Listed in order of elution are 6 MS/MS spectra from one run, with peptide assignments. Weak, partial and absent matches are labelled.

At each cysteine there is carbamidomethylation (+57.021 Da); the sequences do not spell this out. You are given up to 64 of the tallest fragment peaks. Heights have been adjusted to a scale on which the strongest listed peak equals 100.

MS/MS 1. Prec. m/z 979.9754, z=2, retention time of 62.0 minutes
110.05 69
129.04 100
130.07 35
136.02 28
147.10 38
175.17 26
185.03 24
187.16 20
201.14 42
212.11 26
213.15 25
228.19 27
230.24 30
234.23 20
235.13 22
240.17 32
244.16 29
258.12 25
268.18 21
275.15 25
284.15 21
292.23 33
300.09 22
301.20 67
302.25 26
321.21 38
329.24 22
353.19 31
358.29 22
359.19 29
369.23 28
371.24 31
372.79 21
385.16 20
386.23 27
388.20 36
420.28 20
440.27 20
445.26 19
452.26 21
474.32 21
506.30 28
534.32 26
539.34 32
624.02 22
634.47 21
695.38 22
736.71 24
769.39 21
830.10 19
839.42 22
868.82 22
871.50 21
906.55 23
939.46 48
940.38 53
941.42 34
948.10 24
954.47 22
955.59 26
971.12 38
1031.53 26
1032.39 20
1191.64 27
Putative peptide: YKFDTIADN[Deamidated]ENLNVSSK, probability 0.50 / YKFDTIADNEN[Deamidated]LNVSSK, probability 0.35 / YKFDTIADNENLN[Deamidated]VSSK, probability 0.05
Peak assignments, assuming the first: 129.04: y1-H2O | 147.10: y1 | 234.23: y2 | 275.15: b2-NH3 | 292.23: b2 | 321.21: y3 | 420.28: y4 | 534.32: y5 | 839.42: b7 | 954.47: b8 | 971.12: p-H2O 2+ | 1191.64: y11

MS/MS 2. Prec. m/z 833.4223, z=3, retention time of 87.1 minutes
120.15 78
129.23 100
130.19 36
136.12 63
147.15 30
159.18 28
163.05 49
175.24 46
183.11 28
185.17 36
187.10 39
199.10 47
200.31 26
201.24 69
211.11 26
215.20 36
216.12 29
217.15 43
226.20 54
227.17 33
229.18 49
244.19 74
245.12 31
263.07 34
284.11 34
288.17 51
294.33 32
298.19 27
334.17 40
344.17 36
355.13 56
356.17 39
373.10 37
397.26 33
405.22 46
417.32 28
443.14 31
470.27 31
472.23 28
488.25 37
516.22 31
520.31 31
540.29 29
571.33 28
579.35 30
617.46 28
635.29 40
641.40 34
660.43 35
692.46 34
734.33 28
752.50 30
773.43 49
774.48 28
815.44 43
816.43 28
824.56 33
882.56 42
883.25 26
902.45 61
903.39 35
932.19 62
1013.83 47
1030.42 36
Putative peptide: VEDKYVFLTNEEKEIENEIR isolated at M+1, probability 0.99
Bonds covered: 13 of 19
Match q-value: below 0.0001
Order taken from the database: V1-E2, F7-L8, T9-E12, E16-N17
Peak assignments: 120.15: Imm-F | 136.12: Imm-Y | 175.24: y1 | 211.11: b2-H2O | 229.18: b2 | 288.17: y2 | 344.17: b3 | 417.32: y3 | 472.23: b4 | 635.29: b5 | 660.43: y5 | 734.33: b6 or b12 2+ | 752.50: y12 2+ | 773.43: y6 | 774.48: y6 isotope | 882.56: y14 2+ | 902.45: y7 | 903.39: y7 isotope | 932.19: y15 2+ | 1013.83: y16 2+ | 1030.42: y8

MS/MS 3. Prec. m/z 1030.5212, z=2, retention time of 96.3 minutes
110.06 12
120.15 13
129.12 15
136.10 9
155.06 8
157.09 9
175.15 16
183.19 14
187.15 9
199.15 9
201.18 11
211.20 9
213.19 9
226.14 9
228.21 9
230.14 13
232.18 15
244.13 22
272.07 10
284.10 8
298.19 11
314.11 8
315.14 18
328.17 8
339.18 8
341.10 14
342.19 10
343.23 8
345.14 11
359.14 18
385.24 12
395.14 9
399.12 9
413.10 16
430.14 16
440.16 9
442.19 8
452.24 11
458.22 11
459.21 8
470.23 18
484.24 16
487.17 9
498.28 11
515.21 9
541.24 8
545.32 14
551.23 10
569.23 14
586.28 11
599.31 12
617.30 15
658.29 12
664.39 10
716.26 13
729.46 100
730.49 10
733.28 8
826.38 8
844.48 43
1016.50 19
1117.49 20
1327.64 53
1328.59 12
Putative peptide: GVDNEAFPLTGDN[Deamidated]ALSLLGR, probability 0.98
Bonds covered: 15 of 19
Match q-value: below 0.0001
Species: Salmonella phage
Order taken from the database: G1-V2, N4-E5, P8-L9, G11-D12
Peak assignments: 120.15: Imm-F | 129.12: a2 | 157.09: b2 | 175.15: y1 | 232.18: y2 | 244.13: a3 | 272.07: b3 | 328.17: y3-NH3 | 345.14: y3 | 458.22: y4 | 487.17: a5 | 515.21: b5 | 545.32: y5 | 569.23: b6-NH3 | 586.28: b6 | 658.29: y6 | 664.39: y13 2+ | 716.26: b7-NH3 | 729.46: y7 | 730.49: y7 isotope | 733.28: b7 | 844.48: y8 | 1016.50: y10 | 1117.49: y11 | 1327.64: y13 | 1328.59: y13 isotope

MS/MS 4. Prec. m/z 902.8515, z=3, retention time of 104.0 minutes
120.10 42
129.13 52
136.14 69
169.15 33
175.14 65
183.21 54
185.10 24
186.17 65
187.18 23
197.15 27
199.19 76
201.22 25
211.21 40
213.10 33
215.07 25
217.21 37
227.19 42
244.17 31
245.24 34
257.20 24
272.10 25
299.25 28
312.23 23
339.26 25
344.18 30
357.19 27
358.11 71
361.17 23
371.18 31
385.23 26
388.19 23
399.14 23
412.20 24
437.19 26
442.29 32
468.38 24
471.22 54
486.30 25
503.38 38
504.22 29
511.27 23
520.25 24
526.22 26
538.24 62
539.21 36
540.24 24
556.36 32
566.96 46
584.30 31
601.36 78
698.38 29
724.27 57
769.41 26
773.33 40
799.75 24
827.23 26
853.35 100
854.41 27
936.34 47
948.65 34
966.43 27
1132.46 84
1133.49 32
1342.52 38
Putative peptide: LIPLM[Oxidation]ILNALAGKPLPVYGN[Deamidated]GQQIR, probability 0.85
Bonds covered: 10 of 24
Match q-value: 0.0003
Order taken from the database: P3-L4, I6-L10, A11-K13, P14-L15, P16-V17, G19-N20, G21-I24
Peak assignments: 136.14: Imm-Y | 175.14: y1 | 199.19: a2 | 227.19: b2 | 399.14: y3-NH3 | 437.19: b4 | 526.22: y4-H2O | 566.96: y10 2+ | 584.30: b5 | 601.36: y5 | 698.38: y6-H2O | 773.33: y7 | 799.75: y15 2+ | 936.34: y8 | 1132.46: y10 | 1133.49: y10 isotope | 1342.52: y12

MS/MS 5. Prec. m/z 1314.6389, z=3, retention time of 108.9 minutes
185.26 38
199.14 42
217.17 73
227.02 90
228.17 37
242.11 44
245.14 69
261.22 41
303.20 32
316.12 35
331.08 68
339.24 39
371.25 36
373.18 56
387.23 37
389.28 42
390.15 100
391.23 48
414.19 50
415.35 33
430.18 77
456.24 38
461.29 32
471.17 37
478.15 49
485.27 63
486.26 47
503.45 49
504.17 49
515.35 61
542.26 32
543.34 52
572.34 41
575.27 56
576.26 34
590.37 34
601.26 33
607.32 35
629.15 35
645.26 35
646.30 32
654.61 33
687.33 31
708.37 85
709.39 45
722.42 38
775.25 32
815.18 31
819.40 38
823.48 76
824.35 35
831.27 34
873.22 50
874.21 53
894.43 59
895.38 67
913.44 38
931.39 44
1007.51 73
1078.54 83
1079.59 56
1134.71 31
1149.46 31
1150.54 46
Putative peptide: VICGITADTIM[Oxidation]LQPFPEYNAAQVDEAALADTEW[Dioxidation]LK, probability 0.40
Peak assignments: 185.26: a2 | 373.18: b3 | 430.18: b4 | 478.15: y3 | 543.34: b5 | 607.32: y4 | 708.37: y5 | 709.39: y5 isotope | 823.48: y6 | 824.35: y6 isotope | 894.43: y7 | 931.39: b9 | 1007.51: y8 | 1078.54: y9 | 1079.59: y9 isotope | 1149.46: y10

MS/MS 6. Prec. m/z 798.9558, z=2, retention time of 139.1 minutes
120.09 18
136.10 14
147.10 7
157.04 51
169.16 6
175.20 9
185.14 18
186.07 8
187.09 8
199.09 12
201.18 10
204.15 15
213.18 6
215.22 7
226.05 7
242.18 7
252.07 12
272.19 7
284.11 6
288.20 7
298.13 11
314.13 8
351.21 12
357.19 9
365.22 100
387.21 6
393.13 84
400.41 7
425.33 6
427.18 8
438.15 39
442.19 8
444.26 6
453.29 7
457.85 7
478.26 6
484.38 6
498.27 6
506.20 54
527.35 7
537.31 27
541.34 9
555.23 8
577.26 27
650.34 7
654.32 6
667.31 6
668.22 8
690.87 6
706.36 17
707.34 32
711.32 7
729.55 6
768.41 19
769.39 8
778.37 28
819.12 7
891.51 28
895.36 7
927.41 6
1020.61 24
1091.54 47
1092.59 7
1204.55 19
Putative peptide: [Glu->pyro-Glu]-EPAILAEIAGIVSFGK, probability 0.75
Peak assignments: 120.09: Imm-F | 147.10: y1 | 187.09: y2-NH3 | 204.15: y2 | 252.07: a3 | 351.21: y3 | 365.22: a4 | 393.13: b4 | 438.15: y4 | 478.26: a5 | 506.20: b5 | 537.31: y5 | 577.26: b6 | 650.34: y6 | 706.36: b7 | 707.34: y7 | 778.37: y8 | 891.51: y9 | 1020.61: y10 | 1091.54: y11 | 1092.59: y11 isotope | 1204.55: y12

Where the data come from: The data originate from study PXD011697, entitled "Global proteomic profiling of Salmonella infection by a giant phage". This one is from Salmonella phage SPN3US. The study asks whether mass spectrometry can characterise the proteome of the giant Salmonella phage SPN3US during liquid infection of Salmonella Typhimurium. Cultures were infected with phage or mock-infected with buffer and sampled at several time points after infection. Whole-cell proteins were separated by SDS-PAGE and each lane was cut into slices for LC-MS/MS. The sample: material: cells; medium: M9CA medium with glucose. Digestion protease: trypsin. Source instrument: Orbitrap Fusion Lumos. Expect fragment mass errors of up to 0.5 m/z.